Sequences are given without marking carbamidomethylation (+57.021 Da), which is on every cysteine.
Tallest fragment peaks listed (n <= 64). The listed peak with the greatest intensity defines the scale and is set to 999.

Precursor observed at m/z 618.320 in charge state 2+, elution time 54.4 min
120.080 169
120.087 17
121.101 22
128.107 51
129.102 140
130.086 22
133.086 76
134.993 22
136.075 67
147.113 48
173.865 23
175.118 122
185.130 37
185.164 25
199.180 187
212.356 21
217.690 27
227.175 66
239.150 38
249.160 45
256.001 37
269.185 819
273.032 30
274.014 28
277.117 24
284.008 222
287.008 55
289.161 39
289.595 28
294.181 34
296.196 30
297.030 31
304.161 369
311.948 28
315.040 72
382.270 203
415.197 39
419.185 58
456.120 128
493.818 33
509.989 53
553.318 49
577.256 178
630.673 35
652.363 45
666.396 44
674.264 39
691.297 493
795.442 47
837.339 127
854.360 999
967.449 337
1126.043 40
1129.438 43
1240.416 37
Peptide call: (+42.01)-ILLYNSADER
Confidence in the match: very high
Modified residues: acetylation on the N-terminus; Share of listed intensity explained: 68%; Cleavages seen: 7 of 9; Observed mass: 1234.625 Da; Order not fixed by the main ion series: I1-L2, S6-A7
Interpreted peaks:
128.107 → a1
136.075 → Y immonium
175.118 → y1
199.180 → int. LL-CO
227.175 → int. LL
269.185 → b2
304.161 → y2
382.270 → b3
419.185 → y3
577.256 → y5
674.264 → y6-NH3
691.297 → y6
837.339 → y7-NH3
854.360 → y7
967.449 → y8

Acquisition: In terms of species, the sample is from Homo sapiens. The fragments were produced by HCD.